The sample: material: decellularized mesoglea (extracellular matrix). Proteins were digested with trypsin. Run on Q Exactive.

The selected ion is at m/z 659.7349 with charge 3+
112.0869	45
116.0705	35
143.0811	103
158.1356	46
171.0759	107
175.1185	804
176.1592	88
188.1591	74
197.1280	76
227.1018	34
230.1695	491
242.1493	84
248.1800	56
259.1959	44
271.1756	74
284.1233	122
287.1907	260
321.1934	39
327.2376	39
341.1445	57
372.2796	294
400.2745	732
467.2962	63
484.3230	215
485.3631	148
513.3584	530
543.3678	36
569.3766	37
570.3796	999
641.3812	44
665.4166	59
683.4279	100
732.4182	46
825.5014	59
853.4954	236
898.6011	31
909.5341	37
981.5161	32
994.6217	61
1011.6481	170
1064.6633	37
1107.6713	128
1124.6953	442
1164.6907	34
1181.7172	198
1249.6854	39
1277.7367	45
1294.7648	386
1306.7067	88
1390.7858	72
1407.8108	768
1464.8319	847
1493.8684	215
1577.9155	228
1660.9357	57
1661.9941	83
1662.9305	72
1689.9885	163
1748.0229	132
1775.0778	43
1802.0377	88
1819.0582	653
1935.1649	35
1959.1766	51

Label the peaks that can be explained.
Imm-R-NH3 = 112.09, internal-GP(ox)-CO = 143.08, internal-GP(ox) = 171.08, y1 = 175.12, internal-PV = 197.13, internal-P(ox)P(ox) = 227.10, whole tag = 230.17, a1 = 259.20, y2-NH3 = 271.18, internal-GP(ox)P(ox) = 284.12, b1 = 287.19, internal-GP(ox)P(ox)G = 341.14, a2 = 372.28, b2 = 400.27, y4-NH3 = 467.30, y4 = 484.32, a3 = 485.36, b3 = 513.36, b4 = 570.38, internal-P(ox)P(ox)GK(tmt) = 641.38, b5-H2O = 665.42, b5 = 683.43, a7 = 825.50, b7 = 853.50, y6 = 898.60, y7-NH3 = 994.62, y7 = 1011.65, y8-NH3 = 1107.67, y8 = 1124.70, y9-NH3 = 1164.69, y9 = 1181.72, y10-NH3 = 1277.74, y10 = 1294.76, y11-NH3 = 1390.79, y11 = 1407.81, y12 = 1464.83, b11 = 1493.87, y13 = 1577.92, a13 = 1661.99, b13 = 1689.99

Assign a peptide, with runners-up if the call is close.
(tmt)-GLIGP(ox)P(ox)GP(ox)P(ox)GK(tmt)PVIR - 0.90

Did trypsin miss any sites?
Missed sites: 0.

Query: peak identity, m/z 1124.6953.
Peak at m/z 1124.6953, assigned y8: the last 8 residues (PPGKPVIR), charge 1+.

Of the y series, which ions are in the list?
y1, y4, y6, y7, y8, y9, y10, y11, y12 and y13.

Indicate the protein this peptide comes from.
Fibrillar collagen NC1 domain-containing protein (NEMVEDRAFT_v1g205652, A7S288), residues 129 to 143.